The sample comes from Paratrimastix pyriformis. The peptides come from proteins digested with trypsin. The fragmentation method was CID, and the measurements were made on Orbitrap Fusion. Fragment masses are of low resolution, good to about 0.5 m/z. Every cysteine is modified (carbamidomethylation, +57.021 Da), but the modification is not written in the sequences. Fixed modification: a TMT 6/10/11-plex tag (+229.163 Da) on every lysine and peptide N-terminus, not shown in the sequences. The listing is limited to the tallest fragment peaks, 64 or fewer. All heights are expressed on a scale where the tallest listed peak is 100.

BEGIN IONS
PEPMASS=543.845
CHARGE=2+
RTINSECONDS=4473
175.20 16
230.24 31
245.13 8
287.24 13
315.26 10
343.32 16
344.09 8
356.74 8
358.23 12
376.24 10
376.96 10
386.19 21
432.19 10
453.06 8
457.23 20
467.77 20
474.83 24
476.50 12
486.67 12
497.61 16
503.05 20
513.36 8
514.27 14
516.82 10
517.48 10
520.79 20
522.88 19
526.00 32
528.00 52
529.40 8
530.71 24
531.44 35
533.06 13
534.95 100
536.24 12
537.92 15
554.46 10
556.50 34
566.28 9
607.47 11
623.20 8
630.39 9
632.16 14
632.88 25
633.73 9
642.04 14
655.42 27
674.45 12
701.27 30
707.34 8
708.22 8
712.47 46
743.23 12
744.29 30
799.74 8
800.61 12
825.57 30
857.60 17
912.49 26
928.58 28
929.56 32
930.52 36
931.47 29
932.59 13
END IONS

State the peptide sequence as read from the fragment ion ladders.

For precursor m/z 543.845 and charge 2+: neutral mass 1085.675 Da.

y ions in order from the C-terminus, measured from water plus a proton (19.018):
y1 175.20: +156.18 = R
y? 432.19: +256.99 = a gap (could be A + W, or C(+57.02) + P, or E + Q, or R + T, in either order)
y? 531.44: +99.25 = V
y? 630.39: +98.95 = V
y? 701.27: +70.88 = A
y? 800.61: +99.34 = V
End of the y ladder to MH+: 286.07 = G with the terminal +229.16

b fragments, read from the N-terminus, starting with one proton (1.007):
b1 287.24: +286.23 = G with the terminal +229.16
b2 386.19: +98.95 = V
b3 457.23: +71.04 = A
b4 556.50: +99.27 = V
b5 655.42: +98.92 = V
b6 712.47: +57.05 = G
b7 825.57: +113.10 = L/I
b8 912.49: +86.92 = S
Difference between MH+ less water and the last b ion: 156.18 = R

The peptide assignment is GVAVVGISR, for which the calculated mass is 1085.676 Da. These steps cannot tell L from I.

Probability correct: 0.99
Identified fragments:
  175.20 y1
  245.13 y2-NH3
  287.24 b1
  358.23 a2 or y3-NH3
  386.19 b2
  432.19 y4
  457.23 b3
  513.36 y5-H2O
  514.27 y5-NH3
  531.44 y5
  534.95 precursor-H2O 2+
  556.50 b4
  630.39 y6
  655.42 b5
  701.27 y7
  712.47 b6
  800.61 y8
  825.57 b7
  912.49 b8